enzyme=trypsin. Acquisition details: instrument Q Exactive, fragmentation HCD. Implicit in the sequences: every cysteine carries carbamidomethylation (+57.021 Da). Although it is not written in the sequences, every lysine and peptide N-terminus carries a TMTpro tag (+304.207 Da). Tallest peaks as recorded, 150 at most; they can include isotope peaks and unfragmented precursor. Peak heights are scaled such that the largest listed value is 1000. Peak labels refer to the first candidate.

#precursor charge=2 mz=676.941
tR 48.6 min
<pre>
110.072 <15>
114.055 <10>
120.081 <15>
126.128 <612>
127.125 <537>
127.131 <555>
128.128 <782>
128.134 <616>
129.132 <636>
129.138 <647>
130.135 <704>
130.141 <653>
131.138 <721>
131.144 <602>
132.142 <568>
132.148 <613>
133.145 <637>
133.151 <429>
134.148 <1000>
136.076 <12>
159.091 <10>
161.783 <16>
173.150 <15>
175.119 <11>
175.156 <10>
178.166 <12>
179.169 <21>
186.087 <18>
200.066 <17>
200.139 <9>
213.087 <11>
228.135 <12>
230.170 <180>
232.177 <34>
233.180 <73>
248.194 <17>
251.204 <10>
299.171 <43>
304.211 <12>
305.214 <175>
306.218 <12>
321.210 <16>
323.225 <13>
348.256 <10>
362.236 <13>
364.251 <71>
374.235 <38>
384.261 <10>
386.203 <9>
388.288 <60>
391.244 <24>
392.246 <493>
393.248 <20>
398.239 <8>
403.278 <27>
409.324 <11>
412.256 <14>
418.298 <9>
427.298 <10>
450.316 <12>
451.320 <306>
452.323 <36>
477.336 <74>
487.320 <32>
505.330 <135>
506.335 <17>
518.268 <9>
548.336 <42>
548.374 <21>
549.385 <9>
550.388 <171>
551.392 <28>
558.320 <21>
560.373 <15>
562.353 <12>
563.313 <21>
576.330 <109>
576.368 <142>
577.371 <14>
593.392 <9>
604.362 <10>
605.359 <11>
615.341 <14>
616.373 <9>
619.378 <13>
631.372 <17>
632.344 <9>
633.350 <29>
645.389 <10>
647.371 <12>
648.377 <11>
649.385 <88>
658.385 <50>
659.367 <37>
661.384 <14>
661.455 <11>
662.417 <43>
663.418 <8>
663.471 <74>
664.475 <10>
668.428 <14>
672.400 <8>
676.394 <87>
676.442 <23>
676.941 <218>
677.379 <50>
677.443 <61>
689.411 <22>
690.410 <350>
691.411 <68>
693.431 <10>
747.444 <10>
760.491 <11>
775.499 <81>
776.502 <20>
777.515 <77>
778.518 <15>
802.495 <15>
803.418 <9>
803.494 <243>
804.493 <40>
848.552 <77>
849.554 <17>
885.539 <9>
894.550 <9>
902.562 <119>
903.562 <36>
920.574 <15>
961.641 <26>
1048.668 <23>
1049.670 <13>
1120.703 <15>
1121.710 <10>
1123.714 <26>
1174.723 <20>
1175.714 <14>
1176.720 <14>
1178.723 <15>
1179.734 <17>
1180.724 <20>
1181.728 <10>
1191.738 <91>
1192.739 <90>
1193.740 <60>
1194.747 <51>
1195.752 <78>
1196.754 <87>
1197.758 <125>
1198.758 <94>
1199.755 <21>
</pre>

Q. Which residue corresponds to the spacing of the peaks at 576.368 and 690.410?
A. For a gap of 114.042, the match is asparagine (N), with residue mass 114.043.

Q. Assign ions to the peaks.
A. 126.128 tag reporter; 127.125 tag reporter; 127.131 tag reporter; 128.128 tag reporter; 128.134 tag reporter; 129.132 tag reporter; 129.138 tag reporter; 130.135 tag reporter; 130.141 tag reporter; 131.138 tag reporter; 131.144 tag reporter; 132.142 tag reporter; 132.148 tag reporter; 133.145 tag reporter; 133.151 tag reporter; 134.148 tag reporter; 186.087 int. AN; 200.139 int. NI-CO; 228.135 int. NI; 299.171 int. IAN; 305.214 whole tag; 306.218 whole tag isotope; 364.251 a1; 392.246 b1; 393.248 b1 isotope; 398.239 int. ANIV; 412.256 int. IANI; 451.320 y1; 452.323 y1 isotope; 477.336 a2; 487.320 b2-H2O; 505.330 b2; 506.335 b2 isotope; 548.374 a3; 550.388 y2; 551.392 y2 isotope; 576.368 b3; 577.371 b3 isotope; 662.417 a4; 663.418 a4 isotope; 663.471 y3; 664.475 y3 isotope; 668.428 precursor-NH3^2+; 672.400 b4-H2O; 676.941 precursor^2+; 677.443 precursor^2+ isotope; 690.410 b4; 691.411 b4 isotope; 760.491 y4-NH3; 775.499 a5; 776.502 a5 isotope; 777.515 y4; 778.518 y4 isotope; 803.494 b5; 804.493 b5 isotope; 848.552 y5; 849.554 y5 isotope; 885.539 b6-NH3; 902.562 b6; 903.562 b6 isotope; 961.641 y6

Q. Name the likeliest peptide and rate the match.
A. SIANIVK - 99%

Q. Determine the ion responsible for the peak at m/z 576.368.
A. The identity of the m/z 576.368 peak is b3: the first 3 residues (SIA), charge 1+.

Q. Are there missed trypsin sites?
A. None.

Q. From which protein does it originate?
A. T-complex protein 1 subunit alpha (TCP1, P17987), residues 27 to 33.

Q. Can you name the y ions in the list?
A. y1, y2, y3, y4, y5 and y6.